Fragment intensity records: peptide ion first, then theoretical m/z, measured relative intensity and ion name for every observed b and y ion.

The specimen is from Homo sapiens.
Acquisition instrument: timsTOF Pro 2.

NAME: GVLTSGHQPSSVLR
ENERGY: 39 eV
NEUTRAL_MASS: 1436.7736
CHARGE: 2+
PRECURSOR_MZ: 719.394
#m/z (Th)	height	label
652.341	24	b7
658.388	100	y6
780.400	34	b8
786.447	26	y7
923.506	26	y8
964.485	23	b10
980.527	32	y9
1067.559	33	y10
1168.607	23	y11
1281.691	27	y12
END

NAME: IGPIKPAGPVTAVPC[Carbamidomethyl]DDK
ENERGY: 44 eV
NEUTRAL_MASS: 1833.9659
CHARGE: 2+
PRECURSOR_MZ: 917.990
#m/z (Th)	height	label
268.166	49	b3
381.250	100	b4
509.345	81	b5
537.197	27	y4
634.250	65	y5
733.319	41	y6
905.403	15	y8
1101.525	61	y10
1158.546	36	y11
1201.730	56	b13
1326.636	46	y13
END

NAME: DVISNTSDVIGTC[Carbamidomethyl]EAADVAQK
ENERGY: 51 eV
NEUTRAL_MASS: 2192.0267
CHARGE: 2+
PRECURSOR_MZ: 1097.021
#m/z (Th)	height	label
328.187	100	b3
346.208	44	y3
445.277	53	y4
560.304	36	y5
630.309	34	b6
631.341	38	y6
702.378	42	y7
717.341	73	b7
831.421	58	y8
832.368	28	b8
931.437	46	b9
991.451	46	y9
1044.521	43	b10
1092.499	45	y10
1101.542	36	b11
1149.521	60	y11
1202.590	28	b12
1262.604	74	y12
1361.673	25	y13
1476.700	16	y14
1563.732	55	y15
END

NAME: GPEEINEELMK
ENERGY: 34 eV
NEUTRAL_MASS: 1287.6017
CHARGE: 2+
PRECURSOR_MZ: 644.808
#m/z (Th)	height	label
278.153	27	y2
284.124	69	b3
391.237	38	y3
413.167	71	b4
520.280	100	y4
526.251	45	b5
649.323	54	y5
763.365	98	y6
769.336	26	b7
876.450	69	y7
898.379	34	b8
1005.492	68	y8
1011.463	32	b9
1134.535	58	y9
1142.503	13	b10
1231.588	21	y10
END

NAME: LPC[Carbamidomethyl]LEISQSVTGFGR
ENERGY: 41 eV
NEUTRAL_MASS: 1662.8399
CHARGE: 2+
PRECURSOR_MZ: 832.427
#m/z (Th)	height	label
211.144	52	b2
371.175	85	b3
379.209	50	y3
436.230	100	y4
484.259	45	b4
537.278	47	y5
613.301	75	b5
636.346	54	y6
723.378	49	y7
726.385	34	b6
813.417	27	b7
851.437	49	y8
938.469	99	y9
941.476	28	b8
1051.553	37	y10
1127.577	31	b10
1180.596	81	y11
1228.624	25	b11
1285.646	31	b12
1293.680	33	y12
1453.710	4	y13
END

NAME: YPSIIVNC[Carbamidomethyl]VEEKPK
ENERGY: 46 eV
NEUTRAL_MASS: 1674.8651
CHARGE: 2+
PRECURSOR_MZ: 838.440
#m/z (Th)	height	label
244.166	23	y2
261.123	53	b2
348.155	93	b3
501.303	77	y4
574.324	100	b5
630.346	71	y5
787.435	64	b7
889.445	67	y7
1102.556	37	y9
1215.640	43	y10
1415.756	55	y12
END